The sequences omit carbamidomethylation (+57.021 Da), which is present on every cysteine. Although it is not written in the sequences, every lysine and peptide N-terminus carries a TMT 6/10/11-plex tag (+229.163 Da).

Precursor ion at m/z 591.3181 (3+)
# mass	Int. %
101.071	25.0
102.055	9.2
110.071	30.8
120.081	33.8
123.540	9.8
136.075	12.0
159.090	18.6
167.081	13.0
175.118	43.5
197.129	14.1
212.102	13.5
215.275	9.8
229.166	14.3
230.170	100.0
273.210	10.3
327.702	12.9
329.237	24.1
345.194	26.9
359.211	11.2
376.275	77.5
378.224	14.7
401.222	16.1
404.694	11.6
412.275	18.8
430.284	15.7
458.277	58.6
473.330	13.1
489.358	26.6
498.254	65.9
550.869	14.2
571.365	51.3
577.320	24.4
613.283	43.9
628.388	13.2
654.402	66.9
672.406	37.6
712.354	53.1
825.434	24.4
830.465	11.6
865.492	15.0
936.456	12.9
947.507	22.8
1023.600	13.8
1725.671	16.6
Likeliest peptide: DLLTM[Oxidation]QLVDWHR [very high]
Molecular formula: C76[13C]4H127N20[15N]O22S
Mass error: +2.0 ppm
Share of listed intensity explained: 59%
Backbone bonds with an ion: 9 of 11
Source protein: Nuclear pore complex protein Nup98-Nup96 (NUP98, A0A8V0XI70)
Residues: 1370-1381
Neutral mass: 1770.932 Da
Ion assignments:
101.071 → imm(Q)
110.071 → imm(H)
159.090 → imm(W)
175.118 → y1
230.170 → whole tag
345.194 → b1
430.284 → a2
458.277 → b2
498.254 → y3
571.365 → b3
613.283 → y4
654.402 → b4-H2O
672.406 → b4
712.354 → y5
825.434 → y6
936.456 → y7-NH3
947.507 → b6

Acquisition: Species: Gallus gallus. Experimental condition: strain: specific-pathogen-free chicken; material: bursa of Fabricius; fraction: 5. Enzyme used for proteolysis: trypsin. The mass spectrometer used was Q Exactive Plus, with HCD as the fragmentation method.